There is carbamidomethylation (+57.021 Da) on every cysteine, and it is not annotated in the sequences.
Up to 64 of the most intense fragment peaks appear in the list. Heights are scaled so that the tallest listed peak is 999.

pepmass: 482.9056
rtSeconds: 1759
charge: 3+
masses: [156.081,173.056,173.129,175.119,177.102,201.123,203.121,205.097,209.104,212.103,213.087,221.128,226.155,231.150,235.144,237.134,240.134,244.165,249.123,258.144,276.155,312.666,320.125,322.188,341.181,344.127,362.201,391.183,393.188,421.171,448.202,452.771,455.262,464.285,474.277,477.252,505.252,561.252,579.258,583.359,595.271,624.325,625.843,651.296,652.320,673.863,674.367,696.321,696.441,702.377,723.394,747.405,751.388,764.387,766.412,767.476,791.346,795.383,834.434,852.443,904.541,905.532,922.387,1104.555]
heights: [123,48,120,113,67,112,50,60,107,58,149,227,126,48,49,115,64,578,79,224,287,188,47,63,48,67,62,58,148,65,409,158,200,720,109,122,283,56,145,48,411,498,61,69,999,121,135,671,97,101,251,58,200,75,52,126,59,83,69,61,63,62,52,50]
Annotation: y2-H2O (258.144); y2 (276.155); int FGD (320.125); y3 (391.183); int TFGD (421.171); y4 (448.202); b5 (505.252); y5 (595.271); a6 (624.325); b6 (652.320); y6 (696.321); a7 (723.394); b7 (751.388); y7 (795.383); b8-H2O (834.434); b8 (852.443)
Call: SRGFGFVTFGDEK, very strong, 99%
Chemical formula: C66H95N17O20
Monoisotopic mass: 1445.6939 Da
Error: +0.7 ppm
Share of listed intensity explained: 45%
Neutral mass: 1445.695 Da
Probable second peptide in the scan: DGMKFPDMVHALKPNPK [z=4] - b2 (173.056); y2 (244.165); y4 (455.262); b5 (579.258); y5 (583.359); y6 (696.441); y7 (767.476); y8 (904.541)

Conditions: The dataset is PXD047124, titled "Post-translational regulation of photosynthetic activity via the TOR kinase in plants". organism=Nicotiana benthamiana. Agroinfiltrated leaves; biotin-labelled proteins enriched on streptavidin beads, or GFP-fusions immunoprecipitated with anti-GFP nanobody beads; on-bead or S-trap trypsin digestion; C18 nanoLC, Q Exactive Plus positive mode, top-10 DDA. Recorded for this sample: material: leaf; treatment: vehicle (DMSO). Digestion protease: trypsin. Peptides were fragmented with HCD.